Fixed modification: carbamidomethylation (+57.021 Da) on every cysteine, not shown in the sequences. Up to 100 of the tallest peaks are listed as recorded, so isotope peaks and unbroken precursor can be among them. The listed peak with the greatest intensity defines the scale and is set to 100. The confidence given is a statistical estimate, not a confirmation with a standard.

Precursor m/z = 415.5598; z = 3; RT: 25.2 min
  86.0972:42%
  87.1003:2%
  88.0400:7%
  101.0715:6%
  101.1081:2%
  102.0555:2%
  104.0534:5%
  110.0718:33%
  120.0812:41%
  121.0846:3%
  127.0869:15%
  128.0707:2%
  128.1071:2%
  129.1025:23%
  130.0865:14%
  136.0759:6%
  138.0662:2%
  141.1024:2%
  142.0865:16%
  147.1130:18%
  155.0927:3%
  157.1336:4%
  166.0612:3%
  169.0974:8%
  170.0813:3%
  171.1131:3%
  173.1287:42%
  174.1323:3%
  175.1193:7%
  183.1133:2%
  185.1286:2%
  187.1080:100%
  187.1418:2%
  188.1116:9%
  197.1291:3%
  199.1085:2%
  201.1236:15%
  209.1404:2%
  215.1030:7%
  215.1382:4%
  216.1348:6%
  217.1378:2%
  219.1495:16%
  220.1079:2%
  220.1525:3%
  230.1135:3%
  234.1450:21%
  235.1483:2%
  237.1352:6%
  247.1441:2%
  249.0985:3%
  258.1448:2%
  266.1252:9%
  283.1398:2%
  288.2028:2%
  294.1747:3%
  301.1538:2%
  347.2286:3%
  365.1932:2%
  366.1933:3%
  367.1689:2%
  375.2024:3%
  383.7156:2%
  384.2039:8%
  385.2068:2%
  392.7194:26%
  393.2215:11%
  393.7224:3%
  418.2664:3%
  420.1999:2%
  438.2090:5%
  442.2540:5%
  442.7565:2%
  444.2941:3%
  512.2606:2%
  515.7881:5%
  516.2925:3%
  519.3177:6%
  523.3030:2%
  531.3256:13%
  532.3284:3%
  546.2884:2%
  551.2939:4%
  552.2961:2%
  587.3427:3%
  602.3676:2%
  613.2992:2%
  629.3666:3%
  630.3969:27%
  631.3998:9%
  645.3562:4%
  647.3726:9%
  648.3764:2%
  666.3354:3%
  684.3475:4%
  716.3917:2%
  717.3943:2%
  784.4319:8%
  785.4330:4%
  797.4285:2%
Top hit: DVFVHQTAISK
Reliability: confident, 99%
Molecular formula: C56H89N15O17
Precursor mass error: +1.2 ppm
Intensity explained: 67%
Backbone bonds with an ion: 9 of 10
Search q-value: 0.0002
Measured neutral mass: 1243.658 Da
Identified fragments:
147.1130: y1
234.1450: y2
347.2286: y3
418.2664: y4
519.3177: y5
647.3726: y6
784.4319: y7
392.7194: y7++
442.2540: y8++
515.7881: y9++
215.1030: b2
129.1025: y1-H2O
130.0865: y1-NH3
216.1348: y2-H2O
201.1236: y4-NH3++
629.3666: y6-H2O
383.7156: y7-H2O++
384.2039: y7-NH3++
88.0400: a1
187.1080: a2
157.1336: AI-CO internal
185.1286: AI internal
209.1404: VH-CO internal
219.1495: VF-CO internal
230.1135: QT internal
237.1352: VH internal
247.1441: VF internal
266.1252: HQ internal
365.1932: VHQ internal
438.2090: HQTA internal
512.2606: FVHQ internal
86.0972: L/I immonium
101.0715: Q immonium
101.1081: K immonium
110.0718: H immonium
120.0812: F immonium
87.1003: L/I immonium 13C
121.0846: F immonium 13C
188.1116: a2 13C
217.1378: y2-H2O 13C
220.1525: VF-CO internal 13C
235.1483: y2 13C
393.2215: y7++ 13C
393.7224: y7++ 13C2
442.7565: y8++ 13C
516.2925: y9++ 13C
648.3764: y6 13C
785.4330: y7 13C

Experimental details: The sample was digested using trypsin. MS2 fragmentation method: HCD.